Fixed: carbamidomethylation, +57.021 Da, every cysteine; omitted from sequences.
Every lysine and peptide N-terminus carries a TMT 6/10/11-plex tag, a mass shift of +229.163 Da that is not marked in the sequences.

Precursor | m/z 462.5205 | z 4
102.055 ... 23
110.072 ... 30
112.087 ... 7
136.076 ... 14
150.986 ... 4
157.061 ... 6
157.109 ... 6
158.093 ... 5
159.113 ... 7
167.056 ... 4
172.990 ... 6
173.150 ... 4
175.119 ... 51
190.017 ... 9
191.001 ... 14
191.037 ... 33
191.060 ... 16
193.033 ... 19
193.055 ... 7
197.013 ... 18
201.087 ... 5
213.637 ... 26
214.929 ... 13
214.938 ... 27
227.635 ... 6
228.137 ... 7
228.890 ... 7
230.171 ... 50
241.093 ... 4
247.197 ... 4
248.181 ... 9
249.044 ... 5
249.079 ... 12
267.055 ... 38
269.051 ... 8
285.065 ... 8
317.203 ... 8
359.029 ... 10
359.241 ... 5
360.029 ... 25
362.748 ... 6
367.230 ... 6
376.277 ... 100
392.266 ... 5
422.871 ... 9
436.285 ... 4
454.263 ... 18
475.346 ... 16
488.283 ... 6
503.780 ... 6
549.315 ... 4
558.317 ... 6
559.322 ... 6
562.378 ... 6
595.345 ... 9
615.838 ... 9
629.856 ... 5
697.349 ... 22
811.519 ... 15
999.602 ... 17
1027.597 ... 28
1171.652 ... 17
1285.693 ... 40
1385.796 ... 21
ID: HKSSESGNSVK
Match confidence: near certain, 99%
Not ruled out: none found
Elemental formula: C70[13C]12H138N19[15N]3O25; Mass error: +0.6 ppm; Backbone bonds with an ion: 8 of 10; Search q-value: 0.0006; Protein: PSME3-interacting protein (PSME3IP1, Q9GZU8); Residues: 159-169; Species: Homo sapiens
What each peak is: Imm-E = 102.06, Imm-H = 110.07, whole tag = 230.17, b2(2+) = 362.75, b1 = 367.23, y1 = 376.28, y2 = 475.35, y3 = 562.38, b3 = 811.52, a5 = 999.60, b5 = 1027.60, b7 = 1171.65, b8 = 1285.69

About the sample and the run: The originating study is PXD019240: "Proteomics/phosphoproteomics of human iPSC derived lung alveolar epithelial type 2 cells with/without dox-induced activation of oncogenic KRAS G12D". Organism of origin: Homo sapiens. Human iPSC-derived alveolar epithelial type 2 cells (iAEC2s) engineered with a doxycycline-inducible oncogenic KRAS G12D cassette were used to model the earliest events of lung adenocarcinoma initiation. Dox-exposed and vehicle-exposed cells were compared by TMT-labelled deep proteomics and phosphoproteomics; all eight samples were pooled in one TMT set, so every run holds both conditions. Digestion was done with trypsin. The instrument used was Q Exactive HF-X. The peak lists were processed by MaxQuant, which moves fragments of known charge to their 1+ m/z.